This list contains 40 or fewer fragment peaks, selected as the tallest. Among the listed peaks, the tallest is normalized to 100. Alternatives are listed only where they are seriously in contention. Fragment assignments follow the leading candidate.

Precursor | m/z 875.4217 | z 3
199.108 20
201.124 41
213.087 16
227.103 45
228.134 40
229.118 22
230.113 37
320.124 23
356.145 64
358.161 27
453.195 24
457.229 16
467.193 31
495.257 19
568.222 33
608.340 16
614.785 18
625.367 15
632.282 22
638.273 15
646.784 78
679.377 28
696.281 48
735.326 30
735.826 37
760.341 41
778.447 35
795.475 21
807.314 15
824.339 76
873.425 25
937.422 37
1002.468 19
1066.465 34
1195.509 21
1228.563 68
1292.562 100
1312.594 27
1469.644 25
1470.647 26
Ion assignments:
453.195  y3 +M[Oxidation]MR
227.103  y3++
568.222  y4 +D
696.281  y5 +Q
824.339  y6 +Q
937.422  y7 +I
1066.465  y8 +E
1195.509  y9 +E
1292.562  y10 +P
646.784  y10++
228.134  b2 +LN
625.367  b6
795.475  b8 +AV
632.282  y5-CH4SO
760.341  y6-CH4SO
807.314  y6-NH3
873.425  y7-CH4SO
1002.468  y8-CH4SO
1228.563  y10-CH4SO
614.785  y10-CH4SO++
638.273  y10-NH3++
495.257  b5-NH3
608.340  b6-NH3
679.377  b7-NH3
778.447  b8-NH3
320.124  int(GFD)
356.145  int(PEE)
467.193  int(FGFD)
Peptide: LNIGNLAVFGFDAPEEIQQDM[Oxidation]MR
Reliability: about even, 50%
Alternatives: LNIGNLAVFGFDAPEEIQQDMM[Oxidation]R, about even, 50%
The peaks do not settle the modification site.
Measured neutral mass: 2623.243 Da

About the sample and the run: The biological source of the sample is Cupriavidus necator H16. Enzymatic digestion was performed using trypsin. Spectra were acquired by HCD fragmentation; the instrument was Q Exactive HF.